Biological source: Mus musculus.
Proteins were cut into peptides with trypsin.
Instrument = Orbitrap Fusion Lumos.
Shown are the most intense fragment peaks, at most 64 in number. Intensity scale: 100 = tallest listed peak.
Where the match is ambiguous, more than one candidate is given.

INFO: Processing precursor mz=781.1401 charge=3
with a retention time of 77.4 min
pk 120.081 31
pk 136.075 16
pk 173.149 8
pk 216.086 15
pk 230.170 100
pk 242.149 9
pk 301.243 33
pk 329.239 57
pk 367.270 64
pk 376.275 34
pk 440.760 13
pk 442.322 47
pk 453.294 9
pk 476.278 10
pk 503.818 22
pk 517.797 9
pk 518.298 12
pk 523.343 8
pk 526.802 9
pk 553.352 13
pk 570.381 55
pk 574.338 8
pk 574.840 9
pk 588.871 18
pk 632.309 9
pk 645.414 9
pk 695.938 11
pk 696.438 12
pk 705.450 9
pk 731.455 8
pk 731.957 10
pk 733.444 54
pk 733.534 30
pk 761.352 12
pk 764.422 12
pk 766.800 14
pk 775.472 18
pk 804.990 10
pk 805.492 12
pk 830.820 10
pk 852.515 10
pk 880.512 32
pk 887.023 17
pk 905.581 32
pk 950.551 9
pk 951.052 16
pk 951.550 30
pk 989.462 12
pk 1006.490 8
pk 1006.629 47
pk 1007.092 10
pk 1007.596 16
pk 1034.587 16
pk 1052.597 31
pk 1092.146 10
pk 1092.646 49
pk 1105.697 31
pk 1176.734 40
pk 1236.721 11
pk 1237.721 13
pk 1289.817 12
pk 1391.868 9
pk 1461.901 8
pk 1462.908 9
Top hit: [TMT6plex]-VIQYFATIAVTGDK[TMT6plex]K[TMT6plex]
Posterior probability: 99%
Intensity explained: 80%
Bonds covered: 13 of 14
Measured neutral mass: 2340.398 Da
Fragment assignments:
- 120.08: imm. F
- 136.08: imm. Y
- 230.17: intact tag
- 242.15: IQ internal
- 301.24: a_1
- 329.24: b_1
- 367.27: y_2^2
- 376.28: y_1
- 442.32: b_2
- 453.29: y_4^2
- 503.82: y_5^2
- 553.35: y_6^2
- 570.38: b_3
- 588.87: y_7^2
- 645.41: y_8^2
- 695.94: y_9^2
- 696.44: y_9^2+i
- 705.45: a_4
- 731.46: y_10^2
- 731.96: y_10^2+i
- 733.44: b_4
- 733.53: y_2
- 775.47: precursor-NH3^3
- 804.99: y_11^2
- 805.49: y_11^2+i
- 852.52: a_5
- 880.51: b_5
- 905.58: y_4
- 950.55: y_13^2
- 951.05: y_13^2+i
- 951.55: b_6
- 1006.63: y_5
- 1007.09: y_14^2
- 1007.60: y_14^2+i
- 1034.59: b_7-H2O
- 1052.60: b_7
- 1105.70: y_6
- 1176.73: y_7
- 1236.72: b_9
- 1237.72: b_9+i
- 1289.82: y_8
- 1461.90: y_10
- 1462.91: y_10+i